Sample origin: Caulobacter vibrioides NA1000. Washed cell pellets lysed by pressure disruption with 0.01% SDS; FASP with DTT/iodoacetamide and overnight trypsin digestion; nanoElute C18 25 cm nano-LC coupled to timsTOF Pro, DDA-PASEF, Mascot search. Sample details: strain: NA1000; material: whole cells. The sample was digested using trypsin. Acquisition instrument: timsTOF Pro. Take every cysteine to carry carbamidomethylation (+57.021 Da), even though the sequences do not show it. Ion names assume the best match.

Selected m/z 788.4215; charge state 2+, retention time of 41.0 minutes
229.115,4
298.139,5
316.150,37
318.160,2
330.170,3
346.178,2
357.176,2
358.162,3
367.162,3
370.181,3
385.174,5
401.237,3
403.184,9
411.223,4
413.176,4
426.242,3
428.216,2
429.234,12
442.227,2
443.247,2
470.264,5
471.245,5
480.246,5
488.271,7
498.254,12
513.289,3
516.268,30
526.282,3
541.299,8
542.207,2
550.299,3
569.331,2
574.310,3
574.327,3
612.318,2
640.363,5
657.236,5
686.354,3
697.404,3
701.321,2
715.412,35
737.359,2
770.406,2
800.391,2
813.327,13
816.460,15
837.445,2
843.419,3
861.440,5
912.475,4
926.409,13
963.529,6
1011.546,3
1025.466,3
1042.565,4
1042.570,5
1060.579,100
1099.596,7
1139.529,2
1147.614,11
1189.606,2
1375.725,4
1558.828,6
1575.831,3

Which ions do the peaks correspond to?
715.41 → y7
816.46 → y8 +T
963.53 → y9 +F
1060.58 → y10 +P
1147.61 → y11 +S
574.31 → y11^2+
1375.73 → y13 +DL
316.15 → b3 +SID
429.23 → b4 +L
516.27 → b5 +S
861.44 → b8 +PFT
697.40 → y7-H2O
1042.57 → y10-H2O
298.14 → b3-H2O
411.22 → b4-H2O
498.25 → b5-H2O
843.42 → b8-H2O
488.27 → a5
346.18 → int PFT
357.18 → int PTAS
470.26 → int PTASL
541.30 → int PTASLA

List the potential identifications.
1. SIDLSPFTPTASLAR 0.99

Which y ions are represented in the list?
y7, y8, y9, y10, y11 and y13.

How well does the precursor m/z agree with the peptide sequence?
We calculate m/z 788.4225, so the error is -1.3 ppm.

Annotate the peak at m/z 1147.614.
m/z: 1147.614 | Ion: y11 | Description: the last 11 residues (SPFTPTASLAR), charge 1+

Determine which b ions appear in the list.
b3, b4, b5 and b8.